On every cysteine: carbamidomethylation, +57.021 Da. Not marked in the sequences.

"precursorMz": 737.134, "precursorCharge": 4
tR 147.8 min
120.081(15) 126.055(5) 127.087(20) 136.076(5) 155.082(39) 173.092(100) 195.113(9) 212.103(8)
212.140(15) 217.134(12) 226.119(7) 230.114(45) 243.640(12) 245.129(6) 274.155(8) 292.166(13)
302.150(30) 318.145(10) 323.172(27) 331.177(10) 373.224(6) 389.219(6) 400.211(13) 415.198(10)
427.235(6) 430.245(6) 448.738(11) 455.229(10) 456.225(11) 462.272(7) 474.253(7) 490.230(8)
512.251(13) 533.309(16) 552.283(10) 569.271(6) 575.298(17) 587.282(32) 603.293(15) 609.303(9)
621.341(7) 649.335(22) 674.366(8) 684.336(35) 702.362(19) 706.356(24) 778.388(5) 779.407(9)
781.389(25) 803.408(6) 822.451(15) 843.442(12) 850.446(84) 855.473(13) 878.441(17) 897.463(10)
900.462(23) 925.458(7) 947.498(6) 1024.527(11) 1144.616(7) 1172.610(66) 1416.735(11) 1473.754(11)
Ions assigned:
173.09 → y_2
230.11 → y_3
490.23 → y_5
587.28 → y_6
684.34 → y_7
781.39 → y_8
878.44 → y_9
155.08 → b_2
318.15 → b_3
415.20 → b_4
512.25 → b_5
569.27 → b_6
779.41 → b_8
850.45 → b_9
947.50 → b_10
1172.61 → b_12
1416.74 → b_14
1473.75 → b_15
212.10 → y_3-H2O
127.09 → a_2
822.45 → a_9
1144.62 → a_12
195.11 → int. PP
217.13 → int. PF-CO
226.12 → int. PQ
245.13 → int. PF
292.17 → int. PPP
302.15 → int. PFG
323.17 → int. PPQ
389.22 → int. PPPP
455.23 → int. PYPP
456.23 → int. PFGPG
462.27 → int. PPGPL
533.31 → int. PPGPLA
552.28 → int. PPPPY
603.29 → int. PFGPGF
609.30 → int. PYPPGP
649.34 → int. PPPPPY
120.08 → imm(F)
136.08 → imm(Y)
Best candidate: GPYPPGPLAPPQPFGPGFVPPPPPPPYGPG, 99%
Intensity explained: 75%
Bonds covered: 18 of 29
Source protein: Submaxillary gland androgen-regulated protein 3B (SMR3B, P02814)
Residues the ladder does not order: G1-P2, P7-L8, P11-Q12, P13-F14, P16-P21, P26-Y27, P29-G30

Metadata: Sample source (organism): Homo sapiens. Sample conditions: material: stimulated saliva; extract: LysC and trypsin digest; method: nano-LC C18 reversed phase, Q Exactive HF, top12 DDA HCD. The fragments were produced by HCD.